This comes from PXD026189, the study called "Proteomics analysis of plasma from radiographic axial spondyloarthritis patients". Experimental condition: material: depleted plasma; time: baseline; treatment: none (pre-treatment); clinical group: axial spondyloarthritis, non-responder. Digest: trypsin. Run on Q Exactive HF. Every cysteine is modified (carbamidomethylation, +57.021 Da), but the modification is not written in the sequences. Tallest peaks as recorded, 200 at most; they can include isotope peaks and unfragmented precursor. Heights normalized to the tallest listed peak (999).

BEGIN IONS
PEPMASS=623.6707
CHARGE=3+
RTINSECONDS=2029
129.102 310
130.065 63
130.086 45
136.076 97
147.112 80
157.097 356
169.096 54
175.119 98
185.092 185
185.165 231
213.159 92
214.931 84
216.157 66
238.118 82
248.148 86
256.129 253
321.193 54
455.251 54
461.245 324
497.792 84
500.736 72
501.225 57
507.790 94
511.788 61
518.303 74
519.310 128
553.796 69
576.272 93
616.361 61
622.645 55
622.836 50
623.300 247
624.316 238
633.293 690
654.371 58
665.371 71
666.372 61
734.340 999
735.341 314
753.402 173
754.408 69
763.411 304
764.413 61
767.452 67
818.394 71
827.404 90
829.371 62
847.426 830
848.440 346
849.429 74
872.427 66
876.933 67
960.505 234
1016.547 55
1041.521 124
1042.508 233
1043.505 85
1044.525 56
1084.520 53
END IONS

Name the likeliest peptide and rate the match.
- SPAIKHQFLLTGDTQGR	0.99

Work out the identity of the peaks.
157.097 a2, 169.096 int PA, 175.119 y1, 185.092 b2, 238.118 b3-H2O, 256.129 b3, 455.251 b8^2, 461.245 y4, 511.788 b9^2, 576.272 y5, 616.361 b6-H2O, 633.293 y6, 734.340 y7, 735.341 y7+i, 847.426 y8, 960.505 y9

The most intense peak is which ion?
The m/z 734.340 peak is y7, meaning the last 7 residues (TGDTQGR), charge 1+.

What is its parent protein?
Alpha-1B-glycoprotein (A1BG, P04217), residues 74 to 90.